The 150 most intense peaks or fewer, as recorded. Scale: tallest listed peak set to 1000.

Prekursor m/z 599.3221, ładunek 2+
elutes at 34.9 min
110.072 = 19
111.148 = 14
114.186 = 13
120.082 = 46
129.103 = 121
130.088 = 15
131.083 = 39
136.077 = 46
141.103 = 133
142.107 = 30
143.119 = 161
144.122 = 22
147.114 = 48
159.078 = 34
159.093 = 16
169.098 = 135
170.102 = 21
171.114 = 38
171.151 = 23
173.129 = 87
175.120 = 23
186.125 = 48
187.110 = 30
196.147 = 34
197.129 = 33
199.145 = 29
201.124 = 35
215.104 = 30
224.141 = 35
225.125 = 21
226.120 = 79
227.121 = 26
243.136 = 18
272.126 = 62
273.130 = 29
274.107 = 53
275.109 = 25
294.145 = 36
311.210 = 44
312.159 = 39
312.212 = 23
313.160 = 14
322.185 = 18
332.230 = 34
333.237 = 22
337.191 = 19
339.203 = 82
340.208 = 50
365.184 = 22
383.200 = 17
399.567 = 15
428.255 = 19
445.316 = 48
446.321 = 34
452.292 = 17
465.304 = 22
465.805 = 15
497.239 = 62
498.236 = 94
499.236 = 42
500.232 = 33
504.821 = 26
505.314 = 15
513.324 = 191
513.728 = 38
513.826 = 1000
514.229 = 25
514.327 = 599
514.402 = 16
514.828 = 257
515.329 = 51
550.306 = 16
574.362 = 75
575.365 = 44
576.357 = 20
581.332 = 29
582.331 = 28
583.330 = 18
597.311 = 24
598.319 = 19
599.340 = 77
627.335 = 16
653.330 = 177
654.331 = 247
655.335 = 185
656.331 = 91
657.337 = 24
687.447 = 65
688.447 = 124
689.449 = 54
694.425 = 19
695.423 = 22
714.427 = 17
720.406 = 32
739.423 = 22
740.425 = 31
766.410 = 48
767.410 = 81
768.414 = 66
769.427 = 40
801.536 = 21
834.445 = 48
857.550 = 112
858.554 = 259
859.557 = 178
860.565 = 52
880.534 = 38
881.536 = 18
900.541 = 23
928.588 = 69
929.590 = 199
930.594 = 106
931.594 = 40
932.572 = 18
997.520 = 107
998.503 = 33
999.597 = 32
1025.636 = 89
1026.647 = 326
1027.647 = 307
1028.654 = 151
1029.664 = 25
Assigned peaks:
y(1): 175.12
y(2): 322.19
y(4): 550.31
y(6): 720.41
y(7): 834.45
y(8): 997.52
b(2): 201.12
a(2): 173.13
immonium F: 120.08
immonium Y: 136.08
Call: TVYNGLDIFR
Certainty: 0.90
Alternative assignments: none found
Elemental formula: C55H84N14O16; Calculated monoisotopic mass: 1196.6190 Da; Precursor mass error: +8.9 ppm; Share of listed intensity explained: 5%; Bonds covered: 6 of 9; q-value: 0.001; Precursor neutral mass: 1196.630 Da; Residues the ladder does not order: T1-V2, G5-L6, D7-I8

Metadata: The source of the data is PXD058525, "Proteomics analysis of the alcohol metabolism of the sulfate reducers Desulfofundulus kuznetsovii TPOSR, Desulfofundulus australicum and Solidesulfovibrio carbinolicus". Conditions of this sample: material: cells; genotype: wild type; treatment: electron donor: methanol; dose: 20 mM; medium: sulfate basal medium with cobalt and vitamin B12; time: mid-exponential phase. Proteolysis was carried out with trypsin. The fragmentation method was HCD, and the measurements were made on Orbitrap Exploris 480.